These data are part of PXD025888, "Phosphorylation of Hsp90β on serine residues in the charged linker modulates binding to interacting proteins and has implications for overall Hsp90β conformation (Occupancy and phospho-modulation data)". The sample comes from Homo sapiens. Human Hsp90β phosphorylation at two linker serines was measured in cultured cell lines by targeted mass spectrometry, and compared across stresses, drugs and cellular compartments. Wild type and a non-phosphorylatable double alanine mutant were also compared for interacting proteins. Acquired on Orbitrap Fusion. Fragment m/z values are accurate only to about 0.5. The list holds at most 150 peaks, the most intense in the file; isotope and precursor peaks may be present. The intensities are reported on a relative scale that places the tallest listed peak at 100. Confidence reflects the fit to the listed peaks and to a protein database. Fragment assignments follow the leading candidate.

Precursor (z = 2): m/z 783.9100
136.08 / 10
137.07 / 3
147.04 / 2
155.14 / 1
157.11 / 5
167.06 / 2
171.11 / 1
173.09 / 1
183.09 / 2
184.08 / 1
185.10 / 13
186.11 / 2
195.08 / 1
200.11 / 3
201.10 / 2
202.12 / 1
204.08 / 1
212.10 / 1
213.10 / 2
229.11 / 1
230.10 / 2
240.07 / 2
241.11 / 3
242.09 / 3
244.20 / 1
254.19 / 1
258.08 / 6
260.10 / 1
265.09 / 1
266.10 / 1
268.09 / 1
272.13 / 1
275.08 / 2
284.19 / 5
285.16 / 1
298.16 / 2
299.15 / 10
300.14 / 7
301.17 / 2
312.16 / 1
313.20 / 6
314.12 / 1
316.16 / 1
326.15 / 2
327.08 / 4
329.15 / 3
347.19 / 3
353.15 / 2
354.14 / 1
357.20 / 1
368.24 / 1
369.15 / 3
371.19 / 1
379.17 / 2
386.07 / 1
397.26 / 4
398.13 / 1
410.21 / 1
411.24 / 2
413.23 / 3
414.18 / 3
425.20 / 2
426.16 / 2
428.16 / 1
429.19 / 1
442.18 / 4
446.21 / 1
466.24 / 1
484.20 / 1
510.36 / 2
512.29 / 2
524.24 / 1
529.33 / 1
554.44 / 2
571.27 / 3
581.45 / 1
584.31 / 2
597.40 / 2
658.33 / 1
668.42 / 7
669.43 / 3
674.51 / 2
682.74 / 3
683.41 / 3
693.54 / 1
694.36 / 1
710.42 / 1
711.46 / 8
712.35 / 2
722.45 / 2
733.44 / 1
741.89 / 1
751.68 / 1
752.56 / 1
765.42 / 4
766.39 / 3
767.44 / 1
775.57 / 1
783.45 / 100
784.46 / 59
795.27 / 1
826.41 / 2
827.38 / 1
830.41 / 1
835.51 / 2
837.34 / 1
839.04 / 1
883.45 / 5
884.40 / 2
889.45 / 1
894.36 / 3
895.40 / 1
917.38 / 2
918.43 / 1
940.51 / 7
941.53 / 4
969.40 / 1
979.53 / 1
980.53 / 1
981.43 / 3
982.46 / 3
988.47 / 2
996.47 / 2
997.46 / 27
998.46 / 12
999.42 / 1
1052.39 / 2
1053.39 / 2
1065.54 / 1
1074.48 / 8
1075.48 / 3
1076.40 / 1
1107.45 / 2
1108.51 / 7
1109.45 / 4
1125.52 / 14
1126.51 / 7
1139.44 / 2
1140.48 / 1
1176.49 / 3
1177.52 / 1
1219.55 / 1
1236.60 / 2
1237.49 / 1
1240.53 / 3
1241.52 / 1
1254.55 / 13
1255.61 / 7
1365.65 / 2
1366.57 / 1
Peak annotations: 284.19 = y2, 397.26 = y3, 510.36 = y4, 597.40 = y5, 711.46 = y6, 826.41 = y7, 883.45 = y8, 940.51 = y9, 997.46 = y10, 1125.52 = y11, 1254.55 = y12, 313.20 = b3, 442.18 = b4, 979.53 = y10-H2O, 1108.51 = y11-NH3, 554.44 = y11-H2O++, 1236.60 = y12-H2O, 425.20 = b4-NH3, 157.11 = a2, 185.10 = y1 or b2, 398.13 = y3 isotope, 712.35 = y6 isotope, 827.38 = y7 isotope, 884.40 = y8 isotope, 941.53 = y9 isotope, 998.46 = y10 isotope, 1109.45 = y11-NH3 isotope, 1126.51 = y11 isotope, 1237.49 = y12-H2O isotope
Possible sequences:
  LAQEQGGGDNSLLVR[+10.0083], 99%
Mods: a heavy SILAC label on R15 | Formula: C58[13C]6H109N17[15N]4O24 | Calculated monoisotopic mass: 1565.8037 Da | Precursor error: +1.1 ppm | Share of listed intensity explained: 28% | Bond coverage: 11 of 14 | From protein: Vacuolar protein sorting-associated protein 51 homolog (VPS51, Q9UID3) | Residues: 356-370 | Stretches of unproven order: L1-Q3, V14-R15